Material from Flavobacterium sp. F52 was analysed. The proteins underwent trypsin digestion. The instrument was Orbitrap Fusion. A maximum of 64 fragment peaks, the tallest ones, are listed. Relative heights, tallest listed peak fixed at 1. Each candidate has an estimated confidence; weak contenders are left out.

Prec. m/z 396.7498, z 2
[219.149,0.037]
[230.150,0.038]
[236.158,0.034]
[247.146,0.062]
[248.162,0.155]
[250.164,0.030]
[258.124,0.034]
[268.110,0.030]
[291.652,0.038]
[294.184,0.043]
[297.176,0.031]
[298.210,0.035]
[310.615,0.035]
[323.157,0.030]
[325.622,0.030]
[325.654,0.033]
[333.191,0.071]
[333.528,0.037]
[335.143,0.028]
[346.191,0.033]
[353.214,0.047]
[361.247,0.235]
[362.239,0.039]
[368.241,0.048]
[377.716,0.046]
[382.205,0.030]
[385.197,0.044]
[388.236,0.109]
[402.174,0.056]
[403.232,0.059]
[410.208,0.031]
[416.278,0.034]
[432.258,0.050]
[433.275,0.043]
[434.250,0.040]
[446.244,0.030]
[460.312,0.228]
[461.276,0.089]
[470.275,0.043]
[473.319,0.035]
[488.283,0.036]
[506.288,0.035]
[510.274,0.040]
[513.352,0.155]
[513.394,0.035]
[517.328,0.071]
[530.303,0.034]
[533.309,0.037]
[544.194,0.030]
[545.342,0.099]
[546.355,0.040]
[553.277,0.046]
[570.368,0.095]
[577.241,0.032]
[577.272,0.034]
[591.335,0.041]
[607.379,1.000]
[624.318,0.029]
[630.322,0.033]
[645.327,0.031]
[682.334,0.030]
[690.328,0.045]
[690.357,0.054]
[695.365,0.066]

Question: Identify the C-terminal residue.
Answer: Lysine, written K.

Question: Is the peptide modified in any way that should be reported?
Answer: No, there is none to report.

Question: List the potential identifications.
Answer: GKFVITK - 95%

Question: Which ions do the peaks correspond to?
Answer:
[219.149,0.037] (?)
[230.150,0.038] (y2-H2O)
[236.158,0.034] (?)
[247.146,0.062] (?)
[248.162,0.155] (y2)
[250.164,0.030] (?)
[258.124,0.034] (?)
[268.110,0.030] (?)
[291.652,0.038] (?)
[294.184,0.043] (?)
[297.176,0.031] (?)
[298.210,0.035] (?)
[310.615,0.035] (?)
[323.157,0.030] (?)
[325.622,0.030] (?)
[325.654,0.033] (?)
[333.191,0.071] (b3)
[333.528,0.037] (?)
[335.143,0.028] (?)
[346.191,0.033] (?)
[353.214,0.047] (?)
[361.247,0.235] (y3)
[362.239,0.039] (?)
[368.241,0.048] (y6^2)
[377.716,0.046] (?)
[382.205,0.030] (?)
[385.197,0.044] (?)
[388.236,0.109] (prec-NH3^2)
[402.174,0.056] (?)
[403.232,0.059] (?)
[410.208,0.031] (?)
[416.278,0.034] (?)
[432.258,0.050] (b4)
[433.275,0.043] (?)
[434.250,0.040] (?)
[446.244,0.030] (?)
[460.312,0.228] (y4)
[461.276,0.089] (internal FVIT)
[470.275,0.043] (?)
[473.319,0.035] (?)
[488.283,0.036] (?)
[506.288,0.035] (?)
[510.274,0.040] (?)
[513.352,0.155] (?)
[513.394,0.035] (?)
[517.328,0.071] (?)
[530.303,0.034] (?)
[533.309,0.037] (?)
[544.194,0.030] (?)
[545.342,0.099] (b5)
[546.355,0.040] (?)
[553.277,0.046] (?)
[570.368,0.095] (?)
[577.241,0.032] (?)
[577.272,0.034] (?)
[591.335,0.041] (?)
[607.379,1.000] (y5)
[624.318,0.029] (?)
[630.322,0.033] (?)
[645.327,0.031] (?)
[682.334,0.030] (?)
[690.328,0.045] (?)
[690.357,0.054] (?)
[695.365,0.066] (?)

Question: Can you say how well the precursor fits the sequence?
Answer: The m/z should be 396.7525 in theory, so the error is -6.9 ppm.

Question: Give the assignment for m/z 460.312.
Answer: The peak at m/z 460.312 is the ion y4, which here means the last 4 residues (VITK), charge 1+.

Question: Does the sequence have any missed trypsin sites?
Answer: The sequence shows 1: after K2.